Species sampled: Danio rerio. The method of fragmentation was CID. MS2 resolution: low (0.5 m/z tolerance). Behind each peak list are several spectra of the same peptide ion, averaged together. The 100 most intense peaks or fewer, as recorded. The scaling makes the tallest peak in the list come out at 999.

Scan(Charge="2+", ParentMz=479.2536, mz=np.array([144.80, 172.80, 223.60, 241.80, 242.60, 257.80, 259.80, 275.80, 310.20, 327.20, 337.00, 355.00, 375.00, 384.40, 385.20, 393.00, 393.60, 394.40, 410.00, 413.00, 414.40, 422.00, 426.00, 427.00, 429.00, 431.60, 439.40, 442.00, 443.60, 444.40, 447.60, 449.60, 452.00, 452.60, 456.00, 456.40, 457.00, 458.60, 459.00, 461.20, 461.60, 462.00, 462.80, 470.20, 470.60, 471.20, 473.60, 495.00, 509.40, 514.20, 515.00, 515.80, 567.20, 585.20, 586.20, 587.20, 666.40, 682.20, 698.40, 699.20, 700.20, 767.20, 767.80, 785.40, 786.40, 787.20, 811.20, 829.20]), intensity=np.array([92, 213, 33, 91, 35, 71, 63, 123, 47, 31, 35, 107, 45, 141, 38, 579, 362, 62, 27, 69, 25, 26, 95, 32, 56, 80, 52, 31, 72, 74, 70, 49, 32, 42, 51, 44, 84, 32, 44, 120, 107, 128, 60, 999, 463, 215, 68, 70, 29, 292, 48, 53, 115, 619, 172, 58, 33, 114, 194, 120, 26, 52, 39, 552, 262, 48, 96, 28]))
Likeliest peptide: TASLATHEK
Match confidence: almost certain
Modified residues: none; Monoisotopic mass: 956.4927 Da
Identified fragments:
275.80: y2+
413.00: y3+
514.20: y4+
585.20: y5+
698.40: y6+
785.40: y7+
393.00: y7++
172.80: b2+
682.20: b7+
811.20: b8+
567.20: y5-H2O+
767.20: y7-H2O+
355.00: b4-H2O+
426.00: b5-H2O+
144.80: a2+
470.20: precursor-H2O++
427.00: b5-H2O+ 13C
586.20: y5+ 13C
786.40: y7+ 13C